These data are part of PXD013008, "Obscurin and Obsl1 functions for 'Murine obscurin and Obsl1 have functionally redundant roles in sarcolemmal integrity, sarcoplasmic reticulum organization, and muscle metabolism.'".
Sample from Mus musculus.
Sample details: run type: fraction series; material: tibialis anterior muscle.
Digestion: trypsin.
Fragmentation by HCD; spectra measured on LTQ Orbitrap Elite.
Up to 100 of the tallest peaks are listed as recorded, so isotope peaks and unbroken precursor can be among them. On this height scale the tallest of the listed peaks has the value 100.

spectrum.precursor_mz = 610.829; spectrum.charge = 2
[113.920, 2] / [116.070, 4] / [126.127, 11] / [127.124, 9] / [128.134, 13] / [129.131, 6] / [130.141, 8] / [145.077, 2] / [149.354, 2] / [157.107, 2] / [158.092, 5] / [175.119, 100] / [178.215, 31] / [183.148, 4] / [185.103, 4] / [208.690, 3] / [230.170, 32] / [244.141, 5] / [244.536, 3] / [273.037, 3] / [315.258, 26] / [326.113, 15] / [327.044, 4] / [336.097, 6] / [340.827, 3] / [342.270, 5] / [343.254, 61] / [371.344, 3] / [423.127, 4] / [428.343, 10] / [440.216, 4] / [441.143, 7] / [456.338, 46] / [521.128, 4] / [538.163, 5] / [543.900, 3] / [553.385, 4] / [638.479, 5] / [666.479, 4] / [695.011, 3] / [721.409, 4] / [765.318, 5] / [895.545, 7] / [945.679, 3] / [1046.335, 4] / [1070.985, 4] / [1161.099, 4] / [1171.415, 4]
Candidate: (+229.16)-LLPLNDC(+47.98)R
P(correct): 90%
Alternative assignments: none
Modifications: a TMT 6/10/11-plex tag on the N-terminus and trioxidation on C7 | Explained intensity: 75% | Protein match: Cofilin-2 (Cfl2, P45591) | Species: Mus musculus | Stretches of unproven order: P3-L4
Fragment annotation: y1 = 175.119, b1 = 343.254, b2 = 456.338, intact tag = 230.170, a1 = 315.258, y2 = 326.113, tag reporter = 128.134, tag reporter = 126.127, a2 = 428.343, tag reporter = 127.124, tag reporter = 130.141, y3 = 441.143, b6 = 895.545, tag reporter = 129.131, y6 = 765.318, a4 = 638.479, y1-17 = 158.092, y3-18 = 423.127, b4 = 666.479, int(PLND) = 440.216, y1-18 = 157.107